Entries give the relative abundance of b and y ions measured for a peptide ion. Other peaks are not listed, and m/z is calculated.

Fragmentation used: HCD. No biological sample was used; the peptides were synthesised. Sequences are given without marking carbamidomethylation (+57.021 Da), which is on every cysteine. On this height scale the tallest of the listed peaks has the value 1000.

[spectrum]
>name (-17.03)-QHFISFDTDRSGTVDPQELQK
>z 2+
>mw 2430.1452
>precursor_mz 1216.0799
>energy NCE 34
m/e	Abundance	annotation
147.113	70	y1
249.098	910	b2
275.171	170	y2
388.255	200	y3
396.167	1000	b3
509.251	220	b4
517.298	180	y4
596.283	160	b5
645.357	70	y5
742.409	700	y6
845.379	60	b15++
857.436	60	y7
1074.453	40	b9
1689.750	350	b15

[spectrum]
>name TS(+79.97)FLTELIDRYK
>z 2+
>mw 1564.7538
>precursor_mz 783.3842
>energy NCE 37
m/e	Abundance	annotation
147.113	50	y1
269.053	30	b2
310.176	30	y2
404.240	20	y6++
466.277	270	y3
468.761	10	y7++
519.285	50	y8++
575.827	30	y9++
581.304	200	y4
694.388	370	y5
807.472	520	y6
936.515	460	y7
1037.563	1000	y8
1150.647	340	y9
1297.715	20	y10

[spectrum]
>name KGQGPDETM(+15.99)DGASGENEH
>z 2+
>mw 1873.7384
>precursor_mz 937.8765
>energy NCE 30
m/e	Abundance	annotation
156.077	1000	y1
285.119	154	y2
314.182	154	b3
371.204	115	b4
399.162	308	y3
583.283	269	b6
585.226	231	y5
672.258	346	y6
712.326	154	b7
781.289	77	y15++
800.317	500	y8
813.374	77	b8
845.318	77	y16++
860.342	115	b17++
873.829	269	y17++
915.344	192	y9
1075.436	346	b10
1163.427	115	y11
1203.495	115	b12

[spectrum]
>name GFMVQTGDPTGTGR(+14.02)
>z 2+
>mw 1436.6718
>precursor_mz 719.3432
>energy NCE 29
m/e	Abundance	annotation
189.135	20	y1
205.097	200	b2
246.156	40	y2
336.138	730	b3
347.204	10	y3
359.180	60	y7++
404.225	60	y4
435.206	170	b4
502.244	70	y10++
505.273	10	y5
551.778	60	y11++
563.265	30	b5
602.326	1000	y6
664.312	50	b6
717.353	110	y7
774.374	530	y8
836.361	10	b8
875.422	810	y9
1003.480	740	y10
1102.549	210	y11
1233.589	40	y12

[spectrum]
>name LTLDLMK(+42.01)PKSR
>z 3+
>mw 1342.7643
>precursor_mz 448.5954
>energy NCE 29
m/e	Abundance	annotation
175.119	40	y1
215.139	370	b2
262.151	60	y2
329.206	130	y5++
390.246	30	y3
394.726	280	y6++
443.250	60	b4
451.268	610	y7++
487.299	1000	y4
508.781	810	y8++
556.334	40	b5
565.324	980	y9++
615.847	480	y10++
657.404	490	y5
788.445	490	y6
901.529	150	y7
1016.556	280	y8

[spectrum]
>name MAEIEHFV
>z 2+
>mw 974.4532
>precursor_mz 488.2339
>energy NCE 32
m/e	Abundance	annotation
118.086	180	y1
203.085	840	b2
265.155	230	y2
332.127	260	b3
356.160	60	b6++
402.214	1000	y3
531.256	380	y4
644.340	390	y5
711.313	80	b6
773.383	620	y6
844.420	810	y7

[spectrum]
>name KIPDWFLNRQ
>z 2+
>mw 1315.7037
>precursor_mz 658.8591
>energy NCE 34
m/e	Abundance	annotation
147.076	105	y1
242.186	151	b2
303.178	35	y2
417.220	105	y3
454.266	12	b4
530.305	186	y4
538.270	361	y8++
594.812	35	y9++
677.373	233	y5
863.452	488	y6
978.479	198	y7
1075.532	1000	y8
1188.616	35	y9

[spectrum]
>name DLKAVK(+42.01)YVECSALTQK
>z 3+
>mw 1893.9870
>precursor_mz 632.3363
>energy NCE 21
m/e	Abundance	annotation
147.113	90	y1
229.118	80	b2
275.171	60	y2
349.216	290	b6++
376.219	240	y3
404.205	140	y7++
428.250	20	b4
430.747	430	b7++
468.726	130	y8++
480.282	380	b8++
489.303	210	y4
518.261	210	y9++
527.319	160	b5
544.803	220	b9++
560.340	150	y5
599.792	80	y10++
624.818	100	b10++
647.372	390	y6
668.334	620	b11++
684.845	110	y11++
697.424	490	b6
703.853	120	b12++
760.395	140	b13++
807.403	680	y7
810.919	30	b14++
833.945	120	y14++
860.488	690	b7
890.487	30	y15++
936.445	1000	y8
959.556	230	b8
1035.514	190	y9
1088.599	110	b9
1198.577	100	y10

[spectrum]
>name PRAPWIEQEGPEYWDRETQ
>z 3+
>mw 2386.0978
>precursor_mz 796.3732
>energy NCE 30
m/e	Abundance	annotation
147.076	940	y1
248.124	180	y2
254.161	200	b2
304.669	130	b5++
325.198	130	b3
361.211	90	b6++
425.732	240	b7++
489.761	180	b8++
499.222	70	y7++
533.268	300	y4
554.283	370	b9++
582.793	180	b10++
608.330	730	b5
612.270	410	y9++
631.320	30	b11++
640.781	160	y10++
648.295	480	y5
695.841	170	b12++
721.414	830	b6
834.374	1000	y6
850.457	780	b7
978.516	470	b8
997.437	600	y7
1005.977	60	b16++
1070.498	90	b17++
1107.558	560	b9
1121.022	120	b18++
1126.480	190	y8
1164.580	470	b10
1223.533	510	y9
1280.554	580	y10
1390.675	60	b12
1409.597	200	y11
1537.655	50	y12

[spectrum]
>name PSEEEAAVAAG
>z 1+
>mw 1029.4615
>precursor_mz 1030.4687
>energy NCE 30
m/e	Abundance	annotation
185.092	90	b2
314.135	260	b3
443.177	590	b4
572.220	520	b5
643.257	580	b6
714.294	1000	b7
813.362	350	b8
884.400	180	b9
955.437	50	b10